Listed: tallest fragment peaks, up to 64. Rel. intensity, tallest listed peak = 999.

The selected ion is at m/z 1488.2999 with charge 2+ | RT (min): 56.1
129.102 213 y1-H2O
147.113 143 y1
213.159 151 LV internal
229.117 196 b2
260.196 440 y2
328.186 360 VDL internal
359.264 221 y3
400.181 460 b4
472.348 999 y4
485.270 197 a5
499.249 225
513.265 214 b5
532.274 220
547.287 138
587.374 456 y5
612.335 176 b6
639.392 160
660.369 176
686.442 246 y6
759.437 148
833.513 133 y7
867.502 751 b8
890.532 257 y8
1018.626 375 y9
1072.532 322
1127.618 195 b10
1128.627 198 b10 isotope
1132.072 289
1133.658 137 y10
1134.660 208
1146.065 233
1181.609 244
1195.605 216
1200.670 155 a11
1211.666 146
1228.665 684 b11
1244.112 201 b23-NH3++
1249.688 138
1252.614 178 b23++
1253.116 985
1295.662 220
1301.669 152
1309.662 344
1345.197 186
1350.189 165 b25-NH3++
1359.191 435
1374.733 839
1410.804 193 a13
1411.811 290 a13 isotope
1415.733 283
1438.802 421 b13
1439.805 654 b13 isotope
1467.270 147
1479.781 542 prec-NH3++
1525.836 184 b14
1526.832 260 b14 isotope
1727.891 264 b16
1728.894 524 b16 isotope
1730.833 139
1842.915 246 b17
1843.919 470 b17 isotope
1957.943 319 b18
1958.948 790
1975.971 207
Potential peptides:
  IDGNLVVRPYTPISSDDDKGFVDLVIK, probability 0.99
Chemical formula: C134H215N33O43; Calculated monoisotopic mass: 2974.5652 Da; Precursor mass error: +6.8 ppm; Bonds covered: 20 of 26; Source protein: NADH-cytochrome b5 reductase 3 (CYB5R3, P00387)

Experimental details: Organism: Homo sapiens. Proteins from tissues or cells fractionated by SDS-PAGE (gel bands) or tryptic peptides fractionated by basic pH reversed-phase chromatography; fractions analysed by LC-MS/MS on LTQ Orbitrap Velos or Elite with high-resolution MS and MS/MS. Recorded for this sample: clinical group: histologically normal; time: fetal; material: heart; extract: basic reversed-phase peptide fractionation; method: basic reversed-phase fractionation, LTQ Orbitrap Elite; fraction: 26. The protease here was trypsin. The spectra were recorded with HCD fragmentation.